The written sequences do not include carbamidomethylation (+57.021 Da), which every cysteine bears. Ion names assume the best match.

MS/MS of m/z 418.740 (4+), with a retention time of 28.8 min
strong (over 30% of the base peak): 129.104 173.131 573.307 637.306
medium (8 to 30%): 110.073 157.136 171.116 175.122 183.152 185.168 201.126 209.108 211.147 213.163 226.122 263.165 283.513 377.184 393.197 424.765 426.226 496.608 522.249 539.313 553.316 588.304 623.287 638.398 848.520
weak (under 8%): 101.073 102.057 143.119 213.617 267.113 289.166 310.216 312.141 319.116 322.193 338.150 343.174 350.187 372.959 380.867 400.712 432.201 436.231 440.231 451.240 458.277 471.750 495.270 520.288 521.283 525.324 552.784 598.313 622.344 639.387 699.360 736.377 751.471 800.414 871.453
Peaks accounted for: 175.122 = y1; 289.166 = y2; 426.226 = y3; 213.617 = y3^2; 539.313 = y4; 751.471 = y6; 848.520 = y7; 424.765 = y7^2; 283.513 = y7^3; 496.608 = y12^3; 520.288 = y13^3; 322.193 = b3; 451.240 = b4; 226.122 = b4^2; 157.136 = a2; 310.216 = internal PIV; 338.150 = internal AHE; 102.057 = E immonium; 110.073 = H immonium
Sequences that fit:
- LAHEMNKPIVIHNR - very strong, 99%
PTMs: none
Elemental formula: C73H122N24O19S
Explained intensity: 23%
Bonds covered: 10 of 13
Precursor neutral mass: 1670.931 Da
Stretches of unproven order: M5-K7, I9-V10
Another precursor seems to contribute: VIVAATTGGHTAR (3+), giving 213.163 = b2; 598.313 = y6; 699.360 = y7; 800.414 = y8; 871.453 = y9

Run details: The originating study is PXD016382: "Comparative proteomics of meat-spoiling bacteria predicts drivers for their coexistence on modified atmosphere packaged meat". Experimental condition: material: bacterial cells; medium: meat simulation medium; time: exponential growth phase. The enzyme used for digestion was trypsin. Instrument: Q Exactive HF-X; fragmentation: HCD.